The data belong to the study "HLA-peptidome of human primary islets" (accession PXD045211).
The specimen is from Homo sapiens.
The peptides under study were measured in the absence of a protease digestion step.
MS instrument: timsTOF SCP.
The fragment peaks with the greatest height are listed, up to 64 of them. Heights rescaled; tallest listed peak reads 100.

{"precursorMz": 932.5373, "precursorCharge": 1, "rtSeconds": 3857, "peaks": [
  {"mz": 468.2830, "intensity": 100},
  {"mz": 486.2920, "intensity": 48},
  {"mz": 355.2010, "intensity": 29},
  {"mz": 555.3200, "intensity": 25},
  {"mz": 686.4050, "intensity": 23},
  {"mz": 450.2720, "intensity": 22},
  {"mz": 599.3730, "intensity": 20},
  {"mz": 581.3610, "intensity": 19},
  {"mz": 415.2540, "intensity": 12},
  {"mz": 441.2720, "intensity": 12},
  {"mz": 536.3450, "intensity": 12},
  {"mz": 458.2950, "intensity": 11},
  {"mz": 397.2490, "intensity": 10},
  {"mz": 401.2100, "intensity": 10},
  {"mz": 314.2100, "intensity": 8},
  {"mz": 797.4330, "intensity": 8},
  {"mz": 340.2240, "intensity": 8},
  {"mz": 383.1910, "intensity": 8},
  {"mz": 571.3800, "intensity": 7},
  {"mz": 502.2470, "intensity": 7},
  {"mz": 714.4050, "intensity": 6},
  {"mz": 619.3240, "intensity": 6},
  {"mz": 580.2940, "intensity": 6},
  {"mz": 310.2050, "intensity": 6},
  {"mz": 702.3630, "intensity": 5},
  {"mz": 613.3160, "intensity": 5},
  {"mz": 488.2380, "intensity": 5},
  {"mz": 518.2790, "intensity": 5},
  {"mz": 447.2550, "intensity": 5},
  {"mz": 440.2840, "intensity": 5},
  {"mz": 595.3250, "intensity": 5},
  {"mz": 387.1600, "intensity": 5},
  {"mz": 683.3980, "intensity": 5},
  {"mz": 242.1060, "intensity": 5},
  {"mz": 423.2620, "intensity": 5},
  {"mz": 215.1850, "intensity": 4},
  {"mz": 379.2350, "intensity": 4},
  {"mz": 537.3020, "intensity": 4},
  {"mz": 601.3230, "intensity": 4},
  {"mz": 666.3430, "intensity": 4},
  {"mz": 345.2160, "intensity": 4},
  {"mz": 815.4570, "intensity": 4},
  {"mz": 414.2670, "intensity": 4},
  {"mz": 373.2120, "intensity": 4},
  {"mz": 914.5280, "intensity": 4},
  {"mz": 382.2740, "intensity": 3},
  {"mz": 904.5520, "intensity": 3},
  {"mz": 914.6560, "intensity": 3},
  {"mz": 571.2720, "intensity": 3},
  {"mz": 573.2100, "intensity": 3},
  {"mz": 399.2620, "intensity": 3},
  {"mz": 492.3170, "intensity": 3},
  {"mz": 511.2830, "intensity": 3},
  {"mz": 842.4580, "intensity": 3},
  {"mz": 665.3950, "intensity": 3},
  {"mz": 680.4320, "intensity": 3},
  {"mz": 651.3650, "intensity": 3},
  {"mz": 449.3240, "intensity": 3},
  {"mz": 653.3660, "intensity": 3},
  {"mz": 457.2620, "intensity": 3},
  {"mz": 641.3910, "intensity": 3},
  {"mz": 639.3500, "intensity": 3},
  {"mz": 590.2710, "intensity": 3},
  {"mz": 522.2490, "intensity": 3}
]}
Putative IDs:
- SLLTAISEV, secure
Elemental formula: C41H73N9O15 | Backbone bonds with an ion: 6 of 8 | Taxon: Homo sapiens | Measured neutral mass: 931.530 Da | Order not shown by the fragments: S1-L3
Matched peaks: 314.21: b3, 373.21: int(TAIS), 397.25: b4-H2O, 399.26: int(LLTA), 415.25: b4, 458.30: a5, 468.28: b5-H2O, 486.29: b5, 518.28: y5, 571.38: a6, 581.36: b6-H2O, 599.37: b6, 601.32: y6-H2O, 619.32: y6, 686.41: b7, 714.41: y7-H2O, 797.43: b8-H2O, 815.46: b8, 914.53: precursor-H2O